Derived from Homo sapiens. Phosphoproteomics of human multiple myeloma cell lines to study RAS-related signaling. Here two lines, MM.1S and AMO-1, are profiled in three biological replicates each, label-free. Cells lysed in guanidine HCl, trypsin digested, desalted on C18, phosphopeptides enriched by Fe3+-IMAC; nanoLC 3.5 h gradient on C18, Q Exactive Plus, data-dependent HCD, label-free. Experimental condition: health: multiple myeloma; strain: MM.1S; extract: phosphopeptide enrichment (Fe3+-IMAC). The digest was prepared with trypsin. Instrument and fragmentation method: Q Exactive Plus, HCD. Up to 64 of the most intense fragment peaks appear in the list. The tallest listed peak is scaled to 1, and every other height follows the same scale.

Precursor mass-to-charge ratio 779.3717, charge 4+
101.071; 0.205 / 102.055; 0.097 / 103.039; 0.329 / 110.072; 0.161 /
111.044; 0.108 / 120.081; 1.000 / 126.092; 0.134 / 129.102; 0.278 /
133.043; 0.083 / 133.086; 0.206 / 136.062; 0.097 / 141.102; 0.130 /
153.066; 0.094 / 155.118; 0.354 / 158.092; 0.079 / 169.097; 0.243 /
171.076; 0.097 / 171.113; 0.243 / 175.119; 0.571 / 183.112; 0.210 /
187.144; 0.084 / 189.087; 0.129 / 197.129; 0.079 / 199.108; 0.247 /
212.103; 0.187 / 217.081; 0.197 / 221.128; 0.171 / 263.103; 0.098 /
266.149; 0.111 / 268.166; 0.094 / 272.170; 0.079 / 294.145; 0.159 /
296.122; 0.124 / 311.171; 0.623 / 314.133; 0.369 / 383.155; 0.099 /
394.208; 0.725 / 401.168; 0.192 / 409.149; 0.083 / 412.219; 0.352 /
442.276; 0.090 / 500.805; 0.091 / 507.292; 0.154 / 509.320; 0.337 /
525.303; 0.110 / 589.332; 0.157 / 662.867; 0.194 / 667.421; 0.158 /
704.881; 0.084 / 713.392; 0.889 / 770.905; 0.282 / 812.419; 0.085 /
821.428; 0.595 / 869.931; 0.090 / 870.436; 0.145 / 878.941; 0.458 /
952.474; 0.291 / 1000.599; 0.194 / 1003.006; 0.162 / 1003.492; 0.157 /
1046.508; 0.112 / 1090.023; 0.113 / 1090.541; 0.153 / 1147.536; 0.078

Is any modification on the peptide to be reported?
Yes, it bears phosphorylation on S1 and carbamidomethylation on C18.

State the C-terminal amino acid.
Arginine, R.

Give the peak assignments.
120.081: imm. F, 713.392: y12^2+, 311.171: b3-H3PO4, 821.428: y14^2+, 175.119: y1, 878.941: y15^2+, 314.133: internal-PTD, 412.219: b4-H3PO4, 509.320: y9^2+, 952.474: y16^2+, 770.905: y13^2+, 199.108: internal-PT, 171.113: internal-VA, 183.112: b2-H3PO4, 101.071: imm. Q, 217.081: internal-TD, 1000.599: y9-NH3, 662.867: y11^2+, 401.168: internal-PTDS, 1003.006: y17^2+, 667.421: y6, 589.332: y10^2+, 870.436: y15-NH3^2+, 189.087: internal-ST, 296.122: internal-PTD-H2O, 1090.023: y19^2+, 1046.508: y18^2+, 525.303: b5-H3PO4, 263.103: internal-FD, 171.076: internal-ST-H2O, 268.166: internal-PVA, 500.805: y9-NH3^2+, 869.931: y15-H2O^2+, 442.276: y4, 812.419: y14-H2O^2+, 704.881: y12-NH3^2+, 133.043: imm. C(cam), 409.149: b3, 197.129: internal-PV, 158.092: y1-NH3, 1147.536: y20^2+

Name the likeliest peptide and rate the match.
{"S(+79.97)LQTLPTDSSTFDTDTFC(+57.02)PPRPKPVAR": 0.99}